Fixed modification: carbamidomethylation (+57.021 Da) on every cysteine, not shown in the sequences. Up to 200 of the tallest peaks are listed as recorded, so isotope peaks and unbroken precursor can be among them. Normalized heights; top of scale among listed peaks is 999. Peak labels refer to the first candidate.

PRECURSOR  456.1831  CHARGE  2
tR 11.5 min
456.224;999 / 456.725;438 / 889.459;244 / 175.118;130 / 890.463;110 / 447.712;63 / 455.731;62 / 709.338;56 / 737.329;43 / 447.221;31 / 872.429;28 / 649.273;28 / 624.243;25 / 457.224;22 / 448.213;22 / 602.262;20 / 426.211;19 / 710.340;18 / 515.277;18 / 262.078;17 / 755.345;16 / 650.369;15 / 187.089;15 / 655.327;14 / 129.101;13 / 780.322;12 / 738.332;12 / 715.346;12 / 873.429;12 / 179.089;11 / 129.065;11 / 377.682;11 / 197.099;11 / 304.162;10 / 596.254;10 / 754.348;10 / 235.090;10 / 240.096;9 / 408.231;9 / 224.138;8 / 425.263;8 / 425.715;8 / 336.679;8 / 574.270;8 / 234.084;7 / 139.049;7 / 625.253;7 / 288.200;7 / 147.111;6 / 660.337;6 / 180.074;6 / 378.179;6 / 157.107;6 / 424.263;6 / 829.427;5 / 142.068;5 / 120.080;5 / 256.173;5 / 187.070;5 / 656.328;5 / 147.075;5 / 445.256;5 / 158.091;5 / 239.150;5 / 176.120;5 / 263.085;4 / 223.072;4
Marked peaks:
175.12	y1 +R
304.16	y2 +E
649.27	y5 +TED
780.32	y6 +M
263.09	b2 +MM
157.11	y1-H2O
158.09	y1-NH3
235.09	a2
176.12	y1 M+1
Best hit: MMTEDER
Reliability: high
Chemical formula: C34H58N10O15S2
Calculated mass: 910.3525 Da
Intensity explained: 8%
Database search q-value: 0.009
Source protein: ShKT domain-containing protein (tyr-2, Q9XUS8)
Location: 166-172
Protein's organism: Caenorhabditis elegans
Precursor neutral mass: 910.352 Da
Order taken from the database: T3-D5

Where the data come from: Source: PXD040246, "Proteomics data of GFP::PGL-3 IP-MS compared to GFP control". Sampled organism(s): Caenorhabditis elegans. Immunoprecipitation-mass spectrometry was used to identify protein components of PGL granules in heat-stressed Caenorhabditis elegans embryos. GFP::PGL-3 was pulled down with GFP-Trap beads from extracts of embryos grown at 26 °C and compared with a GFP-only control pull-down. The digest was prepared with trypsin. Recorded with HCD fragmentation (instrument: Orbitrap Exploris 480).